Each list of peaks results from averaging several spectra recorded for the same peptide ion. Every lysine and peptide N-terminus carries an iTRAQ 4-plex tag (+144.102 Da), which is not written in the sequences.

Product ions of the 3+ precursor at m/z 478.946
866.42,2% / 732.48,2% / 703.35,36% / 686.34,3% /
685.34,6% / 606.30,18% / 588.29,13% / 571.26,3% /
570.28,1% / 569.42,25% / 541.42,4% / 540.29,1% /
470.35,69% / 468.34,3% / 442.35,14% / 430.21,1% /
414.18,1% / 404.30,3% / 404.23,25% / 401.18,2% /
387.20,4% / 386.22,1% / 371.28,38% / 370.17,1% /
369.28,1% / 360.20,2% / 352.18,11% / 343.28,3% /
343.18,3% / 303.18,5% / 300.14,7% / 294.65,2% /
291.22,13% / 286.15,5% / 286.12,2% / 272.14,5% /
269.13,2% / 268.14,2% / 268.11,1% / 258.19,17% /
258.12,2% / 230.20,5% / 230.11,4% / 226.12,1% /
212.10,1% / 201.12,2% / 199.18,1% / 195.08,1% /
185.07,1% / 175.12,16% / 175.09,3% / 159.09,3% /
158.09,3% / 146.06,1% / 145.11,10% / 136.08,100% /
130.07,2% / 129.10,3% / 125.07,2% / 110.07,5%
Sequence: LLVVYPW[Oxidation]TQR, probability 99%
Bond coverage: 9 of 9
Marked peaks:
136.08 → imm. Y
145.11 → cleaved tag
158.09 → y1-NH3+
159.09 → imm. W
175.12 → y1+
212.10 → internal-TQ-H2O
230.11 → internal-TQ
230.20 → a1+
258.19 → b1+
272.14 → internal-PW[Oxidation]-CO
286.15 → y2-NH3+
294.65 → y4-H2O++
300.14 → internal-PW[Oxidation]
303.18 → y2+
343.18 → y5-H2O++
343.28 → a2+
352.18 → y5++
371.28 → b2+
386.22 → y3-H2O+
387.20 → y3-NH3+
401.18 → internal-PW[Oxidation]T
404.23 → y3+
442.35 → a3+
470.35 → b3+
541.42 → a4+
569.42 → b4+
588.29 → y4-H2O+
606.30 → y4+
685.34 → y5-H2O+
686.34 → y5-H2O+ isotope
703.35 → y5+
732.48 → b5+
866.42 → y6+

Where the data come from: Sample source (organism): Plasmodium falciparum. Acquired with HCD fragmentation.